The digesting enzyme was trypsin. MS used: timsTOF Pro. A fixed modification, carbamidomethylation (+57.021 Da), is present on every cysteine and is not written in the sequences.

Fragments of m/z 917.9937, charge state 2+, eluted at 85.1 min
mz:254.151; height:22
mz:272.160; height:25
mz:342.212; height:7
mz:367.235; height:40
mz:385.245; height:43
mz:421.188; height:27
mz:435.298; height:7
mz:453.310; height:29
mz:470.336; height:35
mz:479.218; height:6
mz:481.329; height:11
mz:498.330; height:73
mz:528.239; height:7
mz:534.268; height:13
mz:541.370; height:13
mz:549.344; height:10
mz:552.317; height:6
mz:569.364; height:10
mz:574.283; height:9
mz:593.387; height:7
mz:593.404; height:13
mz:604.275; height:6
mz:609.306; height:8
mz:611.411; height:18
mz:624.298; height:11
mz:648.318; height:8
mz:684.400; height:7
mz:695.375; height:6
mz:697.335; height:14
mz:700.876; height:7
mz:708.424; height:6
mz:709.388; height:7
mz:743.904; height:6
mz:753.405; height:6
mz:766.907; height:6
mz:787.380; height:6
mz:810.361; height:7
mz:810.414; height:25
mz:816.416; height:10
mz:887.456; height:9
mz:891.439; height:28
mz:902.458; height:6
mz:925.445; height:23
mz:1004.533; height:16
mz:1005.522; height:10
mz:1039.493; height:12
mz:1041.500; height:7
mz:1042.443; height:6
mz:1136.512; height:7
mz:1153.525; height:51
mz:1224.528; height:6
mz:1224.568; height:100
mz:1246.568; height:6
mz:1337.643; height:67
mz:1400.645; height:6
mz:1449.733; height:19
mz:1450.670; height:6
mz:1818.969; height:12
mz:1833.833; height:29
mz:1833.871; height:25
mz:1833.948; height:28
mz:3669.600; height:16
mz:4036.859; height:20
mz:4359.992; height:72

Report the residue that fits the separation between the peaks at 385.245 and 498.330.
Observed difference: 113.085. Matching residue: leucine or isoleucine (L/I). Residue mass: 113.084.

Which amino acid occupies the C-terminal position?
That is arginine (R).

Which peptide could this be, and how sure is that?
AISLLIANNDLYIMDR
Est. probability: 99%
Close rivals: nothing close

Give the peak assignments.
| m/z | ion |
|---|---|
| 421.188 | y3+ |
| 534.268 | y4+ |
| 697.335 | y5+ |
| 810.414 | y6+ |
| 925.445 | y7+ |
| 1039.493 | y8+ |
| 1153.525 | y9+ |
| 1224.568 | y10+ |
| 1337.643 | y11+ |
| 272.160 | b3+ |
| 385.245 | b4+ |
| 498.330 | b5+ |
| 611.411 | b6+ |
| 1136.512 | y9-NH3+ |
| 604.275 | y10-NH3++ |
| 254.151 | b3-H2O+ |
| 367.235 | b4-H2O+ |
| 593.404 | b6-H2O+ |
| 470.336 | a5+ |